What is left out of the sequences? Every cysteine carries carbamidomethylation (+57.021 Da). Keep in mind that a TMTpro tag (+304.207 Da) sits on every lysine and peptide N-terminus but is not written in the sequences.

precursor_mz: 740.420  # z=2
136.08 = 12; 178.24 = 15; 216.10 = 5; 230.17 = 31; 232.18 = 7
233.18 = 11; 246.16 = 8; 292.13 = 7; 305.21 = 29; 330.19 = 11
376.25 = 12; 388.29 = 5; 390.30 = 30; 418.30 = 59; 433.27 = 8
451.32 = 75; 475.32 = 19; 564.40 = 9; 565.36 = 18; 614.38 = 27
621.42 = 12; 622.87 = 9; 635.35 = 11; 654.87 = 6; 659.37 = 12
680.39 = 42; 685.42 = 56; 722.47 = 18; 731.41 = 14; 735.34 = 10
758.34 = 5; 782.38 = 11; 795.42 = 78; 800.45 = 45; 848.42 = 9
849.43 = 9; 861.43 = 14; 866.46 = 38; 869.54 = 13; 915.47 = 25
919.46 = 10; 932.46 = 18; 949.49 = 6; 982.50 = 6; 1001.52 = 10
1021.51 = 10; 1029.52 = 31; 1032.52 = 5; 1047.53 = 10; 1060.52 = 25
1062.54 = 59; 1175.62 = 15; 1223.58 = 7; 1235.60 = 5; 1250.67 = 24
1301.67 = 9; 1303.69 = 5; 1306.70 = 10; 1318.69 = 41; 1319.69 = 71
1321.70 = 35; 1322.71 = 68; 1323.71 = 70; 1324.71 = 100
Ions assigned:
451.32  y1
614.38  y2
685.42  y3
800.45  y4
915.47  y5
1062.54  y6
418.30  b1
565.36  b2
680.39  b3
795.42  b4
866.46  b5
1029.52  b6
390.30  a1
1001.52  a6
731.41  p-H2O 2+
136.08  Imm-Y
305.21  whole tag
Best candidate: IFDDAYK [99%]
Backbone bonds with an ion: 6 of 6; Source protein: Vesicle-fusing ATPase (NSF, P46459); Protein positions: 588-594; Protein's organism: Homo sapiens; Order taken from the database: none
Probably mixed in: AGPESDAQYQFTGIK, 3+, precursor 740.73. Ions: b2 433.27, y2 564.40, y3 621.42, b4 659.37, y4 722.47, b6 861.43, y5 869.54, b7 932.46, b8 1060.52, b9 1223.58

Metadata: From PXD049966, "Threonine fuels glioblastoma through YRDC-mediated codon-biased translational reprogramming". The sample was taken from Homo sapiens. Sample details: strain: GSC456; material: glioblastoma stem cells; health: glioblastoma; fraction: 04. Protease: trypsin. Spectra from Orbitrap Fusion Lumos, fragmentation method HCD.